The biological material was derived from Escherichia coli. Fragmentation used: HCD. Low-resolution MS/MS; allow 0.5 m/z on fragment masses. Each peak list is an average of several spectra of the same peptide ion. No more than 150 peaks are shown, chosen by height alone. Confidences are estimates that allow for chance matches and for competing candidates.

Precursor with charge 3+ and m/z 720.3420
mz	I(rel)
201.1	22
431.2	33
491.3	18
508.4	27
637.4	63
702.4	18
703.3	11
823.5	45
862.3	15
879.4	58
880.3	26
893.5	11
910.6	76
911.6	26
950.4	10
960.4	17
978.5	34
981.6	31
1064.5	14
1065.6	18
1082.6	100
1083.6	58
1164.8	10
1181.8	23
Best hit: VDDDGETM(ox)VVTASSVEQNL(+6)K
Assignment confidence: highly likely
Mods: oxidation on M8 and a heavy SILAC label on L19; Molecular formula: C81[13C]6H145N23O38S; Calculated mass: 2158.0043 Da; Matched intensity: 87%; Bonds covered: 8 of 19; Species: Escherichia coli
What each peak is: 491.3 = y(9)^2 or y(4)-17 | 508.4 = y(4) | 637.4 = y(5) | 823.5 = y(7) | 862.3 = b(8)-17 | 879.4 = b(8) | 880.3 = b(8)+i | 893.5 = y(8)-17 | 910.6 = y(8) | 911.6 = y(8)+i | 950.4 = a(9) | 960.4 = b(9)-18 | 978.5 = b(9) | 981.6 = y(9) | 1065.6 = y(10)-17 | 1082.6 = y(10) | 1083.6 = y(10)+i | 1164.8 = y(11)-17 | 1181.8 = y(11)